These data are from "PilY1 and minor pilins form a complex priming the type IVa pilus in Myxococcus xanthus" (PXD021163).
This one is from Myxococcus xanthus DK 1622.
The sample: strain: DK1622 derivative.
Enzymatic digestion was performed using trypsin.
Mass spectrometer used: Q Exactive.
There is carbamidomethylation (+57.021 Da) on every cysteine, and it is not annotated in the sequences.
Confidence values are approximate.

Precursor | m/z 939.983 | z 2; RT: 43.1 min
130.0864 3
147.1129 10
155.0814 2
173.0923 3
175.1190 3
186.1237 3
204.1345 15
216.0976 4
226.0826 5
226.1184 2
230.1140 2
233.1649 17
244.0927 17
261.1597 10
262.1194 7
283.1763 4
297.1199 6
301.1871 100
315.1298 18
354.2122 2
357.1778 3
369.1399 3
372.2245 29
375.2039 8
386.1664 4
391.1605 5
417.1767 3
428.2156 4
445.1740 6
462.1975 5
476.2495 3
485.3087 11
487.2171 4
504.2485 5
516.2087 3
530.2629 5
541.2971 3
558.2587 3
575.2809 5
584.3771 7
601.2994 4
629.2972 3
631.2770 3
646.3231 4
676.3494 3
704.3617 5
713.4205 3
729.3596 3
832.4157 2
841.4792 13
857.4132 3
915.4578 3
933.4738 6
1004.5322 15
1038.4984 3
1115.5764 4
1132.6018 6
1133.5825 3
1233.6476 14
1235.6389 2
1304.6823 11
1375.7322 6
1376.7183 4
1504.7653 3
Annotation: y1-NH3 = 130.0864, y1 = 147.1129, int. PG = 155.0814, int. AT = 173.0923, y2-H2O = 186.1237, y2 = 204.1345, int. NE-CO = 216.0976, int. NE-H2O = 226.0826, int. APG = 226.1184, int. TQ = 230.1140, a2 = 233.1649, int. NE = 244.0927, b2 = 261.1597, int. FN = 262.1194, y3-H2O = 283.1763, int. NEA-H2O = 297.1199, y3 = 301.1871, int. NEA = 315.1298, y4-H2O = 354.2122, int. GAEV = 357.1778, y4 = 372.2245, b3 = 375.2039, int. NEAA = 386.1664, int. FNE = 391.1605, int. FNEA = 462.1975, a4 = 476.2495, y5 = 485.3087, b4-NH3 = 487.2171, b4 = 504.2485, b5-NH3 = 558.2587, b5 = 575.2809, y6 = 584.3771, b6-NH3 = 629.2972, b6 = 646.3231, y7 = 713.4205, b7-H2O = 729.3596, y9 = 841.4792, b8-H2O = 857.4132, b9 = 1038.4984, y11-NH3 = 1115.5764, y11 = 1132.6018, y12 = 1233.6476, y13 = 1304.6823, y14 = 1375.7322, y15 = 1504.7653
Matches:
* LFNEAATQYGAEVLAPGK (prob. 0.99)
Matched intensity: 83%; Bonds covered: 14 of 17; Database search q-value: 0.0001; Protein: Probable cation:acetate symporter ActP (MXAN_5858, Q1D028); Position in protein: 219-236; Taxon: Myxococcus xanthus